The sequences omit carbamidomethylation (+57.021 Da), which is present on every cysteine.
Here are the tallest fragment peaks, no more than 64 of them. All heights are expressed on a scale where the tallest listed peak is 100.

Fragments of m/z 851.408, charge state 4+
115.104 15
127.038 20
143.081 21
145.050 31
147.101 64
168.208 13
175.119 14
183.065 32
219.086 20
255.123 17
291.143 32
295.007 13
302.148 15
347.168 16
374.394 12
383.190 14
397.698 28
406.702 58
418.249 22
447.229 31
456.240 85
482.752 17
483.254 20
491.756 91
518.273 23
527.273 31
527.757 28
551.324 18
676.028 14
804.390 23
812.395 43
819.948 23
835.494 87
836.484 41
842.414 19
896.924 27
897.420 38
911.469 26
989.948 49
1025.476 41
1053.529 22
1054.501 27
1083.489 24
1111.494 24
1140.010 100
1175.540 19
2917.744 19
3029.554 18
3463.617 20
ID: QGSRPGSAAVAAAGGDAGEGEGEAAAEGADPNRPPVR
Reliability: 90%
Next best: none
Elemental formula: C137H220N48O54; Theoretical neutral mass: 3401.5944 Da; Cleavages seen: 11 of 36; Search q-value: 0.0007; Protein: WW domain-containing protein (CHLRE_06g278234v5, A0A2K3DP80); Measured neutral mass: 3401.603 Da; Stretches of unproven order: Q1-A9, G15-D16, G18-E19, G20-D30, P31-V36
Ions assigned: 175.119 is y1 | 835.494 is y7 | 418.249 is y7 2+ | 896.924 is y18 2+ | 989.948 is y20 2+ | 1025.476 is y21 2+ | 1111.494 is y23 2+ | 1140.010 is y24 2+ | 1175.540 is y25 2+ | 812.395 is b9 | 406.702 is b9 2+ | 911.469 is b10 | 456.240 is b10 2+ | 491.756 is b11 2+ | 1053.529 is b12 | 527.273 is b12 2+ | 255.123 is b5-NH3 2+ | 397.698 is b9-H2O 2+ | 447.229 is b10-H2O 2+ | 482.752 is b11-H2O 2+ | 518.273 is b12-H2O 2+ | 143.081 is int(AA) | 483.254 is int(PGSAAV) | 897.420 is y18 2+ M+1

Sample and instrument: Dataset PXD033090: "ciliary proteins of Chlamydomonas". The specimen is from Chlamydomonas reinhardtii. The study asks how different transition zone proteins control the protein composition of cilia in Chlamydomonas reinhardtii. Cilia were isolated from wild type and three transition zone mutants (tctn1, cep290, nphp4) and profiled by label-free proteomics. Sample details: strain: 21gr (CC-1690, mt+); genotype: wild type; material: cilia. The sample was digested using trypsin. Fragmentation by HCD; spectra measured on Q Exactive HF.